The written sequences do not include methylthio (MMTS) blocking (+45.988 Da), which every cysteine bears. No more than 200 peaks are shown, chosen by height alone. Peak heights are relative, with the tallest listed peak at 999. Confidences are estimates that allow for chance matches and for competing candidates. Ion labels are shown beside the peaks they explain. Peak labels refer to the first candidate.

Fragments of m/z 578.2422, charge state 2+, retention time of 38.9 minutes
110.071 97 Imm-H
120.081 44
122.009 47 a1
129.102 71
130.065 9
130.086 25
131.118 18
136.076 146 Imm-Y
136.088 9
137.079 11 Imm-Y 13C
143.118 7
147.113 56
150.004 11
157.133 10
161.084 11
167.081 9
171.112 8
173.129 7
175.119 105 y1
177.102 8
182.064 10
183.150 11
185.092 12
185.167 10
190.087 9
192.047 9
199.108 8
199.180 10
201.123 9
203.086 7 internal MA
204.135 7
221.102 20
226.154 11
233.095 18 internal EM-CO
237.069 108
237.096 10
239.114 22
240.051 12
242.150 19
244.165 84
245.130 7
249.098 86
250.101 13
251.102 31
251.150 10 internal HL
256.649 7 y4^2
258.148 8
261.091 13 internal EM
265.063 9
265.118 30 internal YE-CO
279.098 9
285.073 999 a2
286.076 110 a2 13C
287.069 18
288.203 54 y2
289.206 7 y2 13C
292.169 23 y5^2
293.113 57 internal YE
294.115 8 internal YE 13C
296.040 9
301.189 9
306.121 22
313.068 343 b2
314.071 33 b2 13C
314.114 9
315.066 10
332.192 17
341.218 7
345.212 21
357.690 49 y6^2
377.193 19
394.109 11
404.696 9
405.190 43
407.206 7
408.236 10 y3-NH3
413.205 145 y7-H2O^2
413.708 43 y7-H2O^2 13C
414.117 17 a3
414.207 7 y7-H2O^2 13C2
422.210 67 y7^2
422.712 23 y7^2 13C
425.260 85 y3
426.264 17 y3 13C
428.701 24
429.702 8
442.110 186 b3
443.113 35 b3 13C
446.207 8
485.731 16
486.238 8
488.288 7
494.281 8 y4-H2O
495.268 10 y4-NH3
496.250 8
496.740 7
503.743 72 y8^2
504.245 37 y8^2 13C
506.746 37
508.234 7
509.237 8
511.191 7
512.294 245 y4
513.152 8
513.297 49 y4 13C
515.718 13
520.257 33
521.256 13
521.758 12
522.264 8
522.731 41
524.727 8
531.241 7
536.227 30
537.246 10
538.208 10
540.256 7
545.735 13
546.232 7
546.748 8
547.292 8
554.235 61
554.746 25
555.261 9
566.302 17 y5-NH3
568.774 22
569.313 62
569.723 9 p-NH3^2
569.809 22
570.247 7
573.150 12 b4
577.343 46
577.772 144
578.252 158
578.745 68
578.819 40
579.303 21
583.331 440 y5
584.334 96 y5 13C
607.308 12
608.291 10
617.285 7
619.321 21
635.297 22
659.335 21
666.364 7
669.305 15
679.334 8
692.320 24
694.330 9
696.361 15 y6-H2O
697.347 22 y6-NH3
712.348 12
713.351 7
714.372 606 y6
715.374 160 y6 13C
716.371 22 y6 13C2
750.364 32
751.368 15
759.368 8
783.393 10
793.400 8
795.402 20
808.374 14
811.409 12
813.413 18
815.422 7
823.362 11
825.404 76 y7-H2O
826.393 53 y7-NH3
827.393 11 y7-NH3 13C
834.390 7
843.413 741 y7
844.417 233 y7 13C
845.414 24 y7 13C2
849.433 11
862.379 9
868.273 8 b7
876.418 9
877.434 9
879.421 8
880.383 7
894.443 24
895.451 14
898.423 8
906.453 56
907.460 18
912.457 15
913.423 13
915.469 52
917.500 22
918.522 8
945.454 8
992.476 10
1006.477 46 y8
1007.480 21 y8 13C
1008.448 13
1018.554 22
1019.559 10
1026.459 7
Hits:
  CYEMASHLR, probability 0.99
Molecular formula: C47H74N14O14S3
Error: +2.4 ppm
Cleavages seen: 8 of 8
Protein match: Profilin-1 (Pfn1, P62963)
Taxon: Rattus norvegicus

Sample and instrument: The sample analysed here came from Rattus norvegicus. Sample conditions: strain: BXH6 recombinant inbred; material: liver; genotype: wild type. The protein sample was treated with trypsin for digestion. Setup: Orbitrap Exploris 480, HCD.